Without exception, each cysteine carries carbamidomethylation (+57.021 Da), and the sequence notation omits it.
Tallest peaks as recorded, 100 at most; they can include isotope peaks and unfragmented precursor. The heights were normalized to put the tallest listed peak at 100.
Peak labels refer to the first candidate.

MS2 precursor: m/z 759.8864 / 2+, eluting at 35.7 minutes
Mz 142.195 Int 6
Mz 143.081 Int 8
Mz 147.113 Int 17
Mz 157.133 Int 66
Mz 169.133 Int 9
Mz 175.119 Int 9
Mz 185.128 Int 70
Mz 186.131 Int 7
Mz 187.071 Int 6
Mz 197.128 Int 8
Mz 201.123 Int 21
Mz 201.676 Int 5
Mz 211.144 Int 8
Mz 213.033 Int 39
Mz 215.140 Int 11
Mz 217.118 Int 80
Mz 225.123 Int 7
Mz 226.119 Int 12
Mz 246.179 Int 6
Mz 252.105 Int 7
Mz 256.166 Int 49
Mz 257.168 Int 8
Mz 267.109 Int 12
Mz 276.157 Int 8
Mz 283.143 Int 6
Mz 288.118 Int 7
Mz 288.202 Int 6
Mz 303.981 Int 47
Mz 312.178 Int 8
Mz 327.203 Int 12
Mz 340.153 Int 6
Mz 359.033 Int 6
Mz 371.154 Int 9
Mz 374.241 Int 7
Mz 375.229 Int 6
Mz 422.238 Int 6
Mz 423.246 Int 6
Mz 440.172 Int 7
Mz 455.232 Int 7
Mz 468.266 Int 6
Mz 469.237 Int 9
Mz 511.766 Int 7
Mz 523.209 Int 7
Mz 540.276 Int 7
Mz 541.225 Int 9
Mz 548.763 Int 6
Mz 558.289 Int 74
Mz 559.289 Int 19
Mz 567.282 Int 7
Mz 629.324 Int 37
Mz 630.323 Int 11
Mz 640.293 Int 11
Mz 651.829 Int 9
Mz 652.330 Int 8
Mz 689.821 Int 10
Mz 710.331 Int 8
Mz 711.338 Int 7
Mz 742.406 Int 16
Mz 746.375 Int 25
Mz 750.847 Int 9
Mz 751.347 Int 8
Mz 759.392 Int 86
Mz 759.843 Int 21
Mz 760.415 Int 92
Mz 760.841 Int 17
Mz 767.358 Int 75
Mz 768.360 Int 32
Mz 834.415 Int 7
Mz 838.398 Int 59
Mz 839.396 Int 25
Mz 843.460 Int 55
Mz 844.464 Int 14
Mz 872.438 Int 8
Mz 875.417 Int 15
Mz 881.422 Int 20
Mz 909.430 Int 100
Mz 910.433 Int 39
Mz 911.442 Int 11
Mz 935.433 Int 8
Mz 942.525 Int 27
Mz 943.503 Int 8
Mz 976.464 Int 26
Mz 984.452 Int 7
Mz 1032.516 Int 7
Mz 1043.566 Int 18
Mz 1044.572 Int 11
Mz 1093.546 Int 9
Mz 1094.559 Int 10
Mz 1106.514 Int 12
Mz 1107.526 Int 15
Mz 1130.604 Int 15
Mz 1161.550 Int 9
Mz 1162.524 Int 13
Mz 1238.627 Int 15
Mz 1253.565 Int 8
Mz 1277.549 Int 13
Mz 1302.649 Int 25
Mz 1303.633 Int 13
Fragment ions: 147.11 y1 +K; 276.16 y2 +E; 558.29 y5 +PGQ; 629.32 y6 +A; 742.41 y7 +L; 843.46 y8 +T; 942.53 y9 +V; 1043.57 y10 +T; 1130.60 y11 +S; 187.07 b2 +AD; 288.12 b3 +T; 540.28 y5-H2O; 371.15 b4-H2O; 872.44 b9-H2O; 226.12 internal APG; 559.29 y5 isotope; 630.32 y6 isotope; 844.46 y8 isotope; 1044.57 y10 isotope
Best hit: ADTTSTVTLAPGQEK
P(correct): 99%
PTMs: none | Molecular formula: C63H107N17O26 | Theoretical neutral mass: 1517.7573 Da | Precursor error: +0.6 ppm | Intensity explained: 20% | Bond coverage: 11 of 14 | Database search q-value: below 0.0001 | Protein: [histone H3]-lysine(9) N-methyltransferase (EHMT1, A0A3Q1MVR5) | Protein's organism: Bos taurus | Observed mass: 1517.758 Da | Residues whose order the peaks leave open: A1-D2, P11-Q13

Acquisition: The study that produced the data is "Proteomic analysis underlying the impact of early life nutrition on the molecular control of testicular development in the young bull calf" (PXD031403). Source species: Bos taurus. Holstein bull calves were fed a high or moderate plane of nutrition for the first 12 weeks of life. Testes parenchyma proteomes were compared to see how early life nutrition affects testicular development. Testis tissue homogenized, digested with PreOmics iST kit; label-free DDA on Q Exactive HF-X with M-Class UPLC, C18 column, 85 min gradient. Recorded for this sample: material: testes parenchyma. Enzymatic digestion was performed using trypsin. Fragment ions were generated by HCD.